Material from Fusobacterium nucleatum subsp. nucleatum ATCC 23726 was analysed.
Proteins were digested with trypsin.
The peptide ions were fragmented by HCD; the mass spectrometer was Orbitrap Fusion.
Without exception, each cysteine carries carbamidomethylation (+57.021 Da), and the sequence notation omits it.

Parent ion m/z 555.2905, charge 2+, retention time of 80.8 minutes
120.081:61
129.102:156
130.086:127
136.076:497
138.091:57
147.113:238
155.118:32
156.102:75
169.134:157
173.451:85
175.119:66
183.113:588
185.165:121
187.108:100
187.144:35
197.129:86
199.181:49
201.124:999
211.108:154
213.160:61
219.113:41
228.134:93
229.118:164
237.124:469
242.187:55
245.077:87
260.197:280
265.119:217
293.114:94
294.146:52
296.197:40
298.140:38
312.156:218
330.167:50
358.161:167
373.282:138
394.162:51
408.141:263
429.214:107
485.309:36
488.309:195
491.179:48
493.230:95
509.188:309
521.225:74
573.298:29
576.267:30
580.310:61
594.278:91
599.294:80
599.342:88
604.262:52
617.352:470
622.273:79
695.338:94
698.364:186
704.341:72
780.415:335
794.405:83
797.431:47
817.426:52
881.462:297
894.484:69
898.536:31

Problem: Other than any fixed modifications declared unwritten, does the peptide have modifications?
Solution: None.

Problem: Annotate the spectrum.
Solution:
mz,ion
129.102,y1-H2O+
130.086,y1-NH3+
136.076,immonium Y
147.113,y1+
201.124,a2+
211.108,b2-H2O+
229.118,b2+
237.124,internal TY-CO
242.187,y2-H2O+
245.077,internal ED
260.197,y2+
265.119,internal TY
293.114,internal YE
312.156,b3-H2O+
330.167,b3+
358.161,internal EDI
373.282,y3+
394.162,internal TYE
408.141,internal YED
488.309,y4+
493.230,b4+
509.188,internal TYED
521.225,internal YEDI
594.278,a5+
599.342,y5-H2O+
604.262,b5-H2O+
617.352,y5+
622.273,b5+
780.415,y6+
881.462,y7+

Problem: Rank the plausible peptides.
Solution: EVTYEDILK
Confidence: 99%

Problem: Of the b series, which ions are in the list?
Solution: b2, b3, b4 and b5.

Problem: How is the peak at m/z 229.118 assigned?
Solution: At m/z 229.118 the ion is b2+, which denotes the first 2 residues (EV), charge 1+.

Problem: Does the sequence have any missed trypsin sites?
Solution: None present.

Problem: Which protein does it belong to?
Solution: Lactaldehyde reductase domain protein (dhaT, D5RDY5), residues 133 to 141.